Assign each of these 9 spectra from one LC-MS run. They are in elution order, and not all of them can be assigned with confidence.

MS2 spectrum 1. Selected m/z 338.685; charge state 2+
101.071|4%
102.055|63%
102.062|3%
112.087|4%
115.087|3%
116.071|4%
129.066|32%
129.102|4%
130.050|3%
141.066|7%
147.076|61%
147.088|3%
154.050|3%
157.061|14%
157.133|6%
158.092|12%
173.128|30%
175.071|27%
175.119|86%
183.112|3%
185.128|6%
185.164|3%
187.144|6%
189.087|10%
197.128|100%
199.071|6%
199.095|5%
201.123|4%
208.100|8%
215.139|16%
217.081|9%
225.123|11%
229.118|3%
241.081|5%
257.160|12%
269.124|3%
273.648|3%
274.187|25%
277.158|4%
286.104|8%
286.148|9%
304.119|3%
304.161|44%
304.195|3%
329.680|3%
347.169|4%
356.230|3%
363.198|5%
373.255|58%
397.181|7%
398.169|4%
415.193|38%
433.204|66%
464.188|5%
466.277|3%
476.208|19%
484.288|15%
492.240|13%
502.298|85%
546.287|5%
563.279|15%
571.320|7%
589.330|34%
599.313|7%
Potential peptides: unassigned

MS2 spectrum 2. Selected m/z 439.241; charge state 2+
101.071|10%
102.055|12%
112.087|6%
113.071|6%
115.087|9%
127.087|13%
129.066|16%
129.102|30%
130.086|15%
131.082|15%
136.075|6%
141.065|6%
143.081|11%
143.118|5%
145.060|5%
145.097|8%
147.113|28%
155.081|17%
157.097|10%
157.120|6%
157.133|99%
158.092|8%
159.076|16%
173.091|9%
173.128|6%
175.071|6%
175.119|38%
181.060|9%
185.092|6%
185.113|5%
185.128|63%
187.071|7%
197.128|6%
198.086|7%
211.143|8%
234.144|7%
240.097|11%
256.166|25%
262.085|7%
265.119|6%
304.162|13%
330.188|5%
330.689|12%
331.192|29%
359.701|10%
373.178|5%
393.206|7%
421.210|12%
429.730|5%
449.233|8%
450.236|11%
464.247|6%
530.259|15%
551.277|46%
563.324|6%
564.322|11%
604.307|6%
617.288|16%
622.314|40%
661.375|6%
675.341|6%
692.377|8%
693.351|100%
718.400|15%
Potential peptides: no confident match

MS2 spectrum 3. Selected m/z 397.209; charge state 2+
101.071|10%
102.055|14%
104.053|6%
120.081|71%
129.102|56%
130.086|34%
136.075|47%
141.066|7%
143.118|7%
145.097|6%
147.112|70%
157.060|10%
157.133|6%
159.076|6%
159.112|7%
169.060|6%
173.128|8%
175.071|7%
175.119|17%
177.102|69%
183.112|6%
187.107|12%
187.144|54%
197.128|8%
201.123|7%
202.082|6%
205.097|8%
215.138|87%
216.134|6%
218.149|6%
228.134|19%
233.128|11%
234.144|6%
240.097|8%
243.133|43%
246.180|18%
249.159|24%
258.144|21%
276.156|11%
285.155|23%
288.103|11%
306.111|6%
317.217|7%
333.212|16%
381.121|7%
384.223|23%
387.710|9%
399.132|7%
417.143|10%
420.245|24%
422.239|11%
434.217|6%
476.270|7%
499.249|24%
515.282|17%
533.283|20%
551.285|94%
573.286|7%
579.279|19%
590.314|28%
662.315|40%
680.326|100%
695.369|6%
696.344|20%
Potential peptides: {"IEMSSVK": "98%"}
Mods: none
From protein: AAA+ ATPase domain-containing protein (AXG93_2016s1270, A0A176VWR6)
Residues the ladder does not order: none
Fragment ions: immonium E 102.055, immonium M 104.053, y1-H2O 129.102, y1-NH3 130.086, y1 147.112, int(SS-H2O) 157.060, int(SV-CO) 159.112, int(SS) 175.071, int(SV) 187.107, a2 215.138, b2 243.133, y2 246.180, int(MSS-H2O) 288.103, int(MSS) 306.111, y3 333.212, y4 420.245, y5 551.285, y6-H2O 662.315, y6 680.326

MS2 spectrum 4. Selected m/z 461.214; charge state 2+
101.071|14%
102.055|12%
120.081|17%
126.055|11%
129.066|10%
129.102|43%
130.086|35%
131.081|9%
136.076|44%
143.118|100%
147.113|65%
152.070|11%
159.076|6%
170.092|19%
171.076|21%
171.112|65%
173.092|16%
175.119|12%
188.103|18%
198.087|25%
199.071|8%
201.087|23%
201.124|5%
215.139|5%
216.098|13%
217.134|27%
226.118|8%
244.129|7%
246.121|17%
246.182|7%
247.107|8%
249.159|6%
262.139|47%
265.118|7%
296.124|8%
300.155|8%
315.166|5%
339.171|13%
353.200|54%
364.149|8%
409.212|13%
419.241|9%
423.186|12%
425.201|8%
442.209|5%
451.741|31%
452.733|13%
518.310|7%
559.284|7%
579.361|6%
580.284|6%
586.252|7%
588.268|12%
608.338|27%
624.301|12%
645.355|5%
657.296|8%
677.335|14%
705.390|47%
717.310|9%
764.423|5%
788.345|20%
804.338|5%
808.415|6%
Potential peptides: {"AGDC(+57.02)VLMR": "40%"}
Fragment ions: a2 101.071, b2 129.066, y1 175.119, a3 216.098, y3 419.241, y4 518.310

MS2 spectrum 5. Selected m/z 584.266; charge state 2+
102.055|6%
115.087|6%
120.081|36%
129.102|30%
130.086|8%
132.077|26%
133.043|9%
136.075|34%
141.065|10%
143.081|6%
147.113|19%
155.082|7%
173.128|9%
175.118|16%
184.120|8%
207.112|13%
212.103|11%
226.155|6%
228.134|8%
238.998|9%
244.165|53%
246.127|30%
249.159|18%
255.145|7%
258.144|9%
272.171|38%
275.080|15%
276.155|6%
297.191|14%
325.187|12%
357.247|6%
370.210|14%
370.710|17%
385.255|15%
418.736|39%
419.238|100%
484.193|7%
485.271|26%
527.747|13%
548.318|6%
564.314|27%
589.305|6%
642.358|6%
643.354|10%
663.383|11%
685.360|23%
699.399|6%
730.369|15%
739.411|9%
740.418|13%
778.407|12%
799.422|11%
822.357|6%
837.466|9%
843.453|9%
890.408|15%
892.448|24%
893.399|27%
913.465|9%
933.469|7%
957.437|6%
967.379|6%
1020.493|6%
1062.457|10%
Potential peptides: not identified

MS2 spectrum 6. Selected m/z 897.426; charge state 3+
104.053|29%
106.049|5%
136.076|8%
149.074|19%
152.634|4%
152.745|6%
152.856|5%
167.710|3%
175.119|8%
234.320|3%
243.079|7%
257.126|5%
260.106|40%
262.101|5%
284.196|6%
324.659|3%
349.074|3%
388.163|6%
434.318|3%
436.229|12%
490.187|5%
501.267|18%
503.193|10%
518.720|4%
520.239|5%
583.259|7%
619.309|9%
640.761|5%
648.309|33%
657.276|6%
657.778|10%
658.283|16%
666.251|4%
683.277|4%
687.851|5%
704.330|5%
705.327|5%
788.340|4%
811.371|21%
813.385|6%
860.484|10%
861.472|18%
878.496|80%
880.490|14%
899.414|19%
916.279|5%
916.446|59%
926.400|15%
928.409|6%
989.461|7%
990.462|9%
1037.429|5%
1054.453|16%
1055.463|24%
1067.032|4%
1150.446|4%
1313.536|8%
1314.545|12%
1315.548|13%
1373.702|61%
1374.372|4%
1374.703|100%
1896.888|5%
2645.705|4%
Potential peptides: unknown

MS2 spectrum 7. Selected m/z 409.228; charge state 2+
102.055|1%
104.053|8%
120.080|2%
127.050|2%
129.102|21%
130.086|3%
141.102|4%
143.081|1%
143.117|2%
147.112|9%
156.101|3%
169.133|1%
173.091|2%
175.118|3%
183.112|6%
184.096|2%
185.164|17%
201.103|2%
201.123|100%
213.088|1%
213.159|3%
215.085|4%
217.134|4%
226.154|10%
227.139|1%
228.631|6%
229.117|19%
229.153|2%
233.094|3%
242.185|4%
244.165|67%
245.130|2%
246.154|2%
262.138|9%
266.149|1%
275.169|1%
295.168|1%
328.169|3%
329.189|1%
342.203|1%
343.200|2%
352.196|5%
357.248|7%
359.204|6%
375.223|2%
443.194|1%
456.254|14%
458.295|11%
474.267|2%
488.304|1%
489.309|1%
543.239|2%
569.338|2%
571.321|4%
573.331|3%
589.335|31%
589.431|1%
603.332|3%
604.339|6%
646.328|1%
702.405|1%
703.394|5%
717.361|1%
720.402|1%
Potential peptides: {"DLMTLPK": "85%"}
Mods: none
Residues the ladder does not order: D1-L2
Fragment ions: immonium M 104.053, y1-H2O 129.102, y1-NH3 130.086, y1 147.112, a2 201.123, int(MT-H2O) 215.085, int(LM-CO) 217.134, y2-H2O 226.154, y2-NH3 227.139, b2 229.117, int(MT) 233.094, y2 244.165, int(LM) 245.130, y5++ 295.168, y6-NH3++ 343.200, y3 357.248, b4-H2O 443.194, y4 458.295, y5-H2O 571.321, y5 589.335

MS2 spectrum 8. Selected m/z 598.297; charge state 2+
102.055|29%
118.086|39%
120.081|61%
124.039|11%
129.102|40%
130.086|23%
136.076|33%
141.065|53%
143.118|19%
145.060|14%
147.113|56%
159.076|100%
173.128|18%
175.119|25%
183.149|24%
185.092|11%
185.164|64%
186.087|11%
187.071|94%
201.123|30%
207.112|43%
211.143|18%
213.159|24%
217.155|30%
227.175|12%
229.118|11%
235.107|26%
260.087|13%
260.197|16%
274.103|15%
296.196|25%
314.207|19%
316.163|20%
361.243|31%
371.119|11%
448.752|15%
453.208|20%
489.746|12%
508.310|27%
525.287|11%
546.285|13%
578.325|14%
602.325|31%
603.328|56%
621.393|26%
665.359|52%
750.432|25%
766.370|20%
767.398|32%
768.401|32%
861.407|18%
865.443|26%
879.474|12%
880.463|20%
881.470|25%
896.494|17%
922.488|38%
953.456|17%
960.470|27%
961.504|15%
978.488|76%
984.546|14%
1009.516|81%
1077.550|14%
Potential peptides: {"GESGDELFTLK": "99%"}
Mods: none
From protein: Tubby C-terminal domain-containing protein (AXG93_2752s1430, A0A176VTM1)
Residues the ladder does not order: G1-E2, G4-D5
Fragment ions: immonium E 102.055, immonium F 120.081, y1-H2O 129.102, y1-NH3 130.086, y1 147.113, a2 159.076, b2 187.071, int(SGD) 260.087, y2 260.197, b3 274.103, y3 361.243, y4 508.310, y5 621.393, y6 750.432, y8 922.488, y9 1009.516

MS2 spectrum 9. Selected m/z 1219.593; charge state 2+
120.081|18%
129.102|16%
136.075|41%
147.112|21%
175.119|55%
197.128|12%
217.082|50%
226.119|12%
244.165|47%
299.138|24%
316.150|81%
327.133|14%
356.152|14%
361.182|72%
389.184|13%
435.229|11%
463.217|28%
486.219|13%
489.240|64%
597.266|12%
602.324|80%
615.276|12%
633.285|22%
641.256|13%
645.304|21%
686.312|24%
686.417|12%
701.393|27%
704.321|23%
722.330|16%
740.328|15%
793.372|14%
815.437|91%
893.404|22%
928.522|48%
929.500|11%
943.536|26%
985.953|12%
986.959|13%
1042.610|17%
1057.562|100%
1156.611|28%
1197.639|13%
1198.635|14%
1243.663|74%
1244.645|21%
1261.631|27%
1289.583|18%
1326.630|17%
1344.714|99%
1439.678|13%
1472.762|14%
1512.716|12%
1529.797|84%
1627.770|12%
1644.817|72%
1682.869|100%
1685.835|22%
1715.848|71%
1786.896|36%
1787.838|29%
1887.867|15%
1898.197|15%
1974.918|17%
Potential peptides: no peptide assigned

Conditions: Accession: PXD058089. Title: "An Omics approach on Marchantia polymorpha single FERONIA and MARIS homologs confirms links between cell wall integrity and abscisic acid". Organism: Marchantia polymorpha. Conditions of this sample: run type: fraction series; material: thallus with rhizoids; pooled conditions: Tak-1, Tak-2, Mpfer-1, Mpmri-1; extract: strong cation exchange fractionation; fraction: SCX fraction 5. The digest was prepared with trypsin. Spectra were acquired by HCD fragmentation; the instrument was Q Exactive Plus.